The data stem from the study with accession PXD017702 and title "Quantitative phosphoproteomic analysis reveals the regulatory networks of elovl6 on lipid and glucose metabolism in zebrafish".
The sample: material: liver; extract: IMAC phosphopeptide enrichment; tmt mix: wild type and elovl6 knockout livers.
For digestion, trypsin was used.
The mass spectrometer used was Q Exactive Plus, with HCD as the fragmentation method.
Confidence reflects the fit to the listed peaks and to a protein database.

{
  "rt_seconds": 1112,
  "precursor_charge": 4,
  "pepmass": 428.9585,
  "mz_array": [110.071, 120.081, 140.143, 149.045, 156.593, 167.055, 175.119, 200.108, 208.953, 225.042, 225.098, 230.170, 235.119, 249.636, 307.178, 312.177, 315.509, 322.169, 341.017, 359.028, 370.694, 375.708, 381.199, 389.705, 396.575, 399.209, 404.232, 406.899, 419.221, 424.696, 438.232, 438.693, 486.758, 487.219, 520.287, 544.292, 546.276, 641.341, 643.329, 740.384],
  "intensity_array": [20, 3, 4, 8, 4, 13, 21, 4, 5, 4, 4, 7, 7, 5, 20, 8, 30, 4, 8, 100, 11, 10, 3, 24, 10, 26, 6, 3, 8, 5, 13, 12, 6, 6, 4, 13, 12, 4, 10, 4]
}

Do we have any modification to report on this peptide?
Yes, list a TMT 6/10/11-plex tag on the N-terminus and phosphorylation on S4.

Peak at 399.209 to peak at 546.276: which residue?
Difference 147.067, in line with phenylalanine (F) (residue mass 147.068).

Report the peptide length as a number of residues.
Peptide length = 13 residues.

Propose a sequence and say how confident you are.
(tmt)-SSAS(ph)PHPPPFSHR [95%]

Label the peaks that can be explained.
y1 = 175.119; y2 = 312.177; y2^2 = 156.593; y3 = 399.209; y3^2 = 200.108; y4 = 546.276; y5 = 643.329; y5^2 = 322.169; y6 = 740.384; y6^2 = 370.694; y7^2 = 419.221; b2 = 404.232; b6^2 = 438.693; b7^2 = 487.219; y3-H2O = 381.199; b4-H3PO4 = 544.292; b5-H3PO4 = 641.341; b6-H3PO4^2 = 389.705; b7-H3PO4^2 = 438.232; b8-H3PO4^2 = 486.758; precursor-NH3^4 = 424.696; int. SH = 225.098; int. PH = 235.119; immonium H = 110.071; immonium F = 120.081; cleaved tag = 230.170

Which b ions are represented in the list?
b2, b6 and b7.

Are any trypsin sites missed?
There are none.

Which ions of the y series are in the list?
y1, y2, y3, y4, y5, y6 and y7.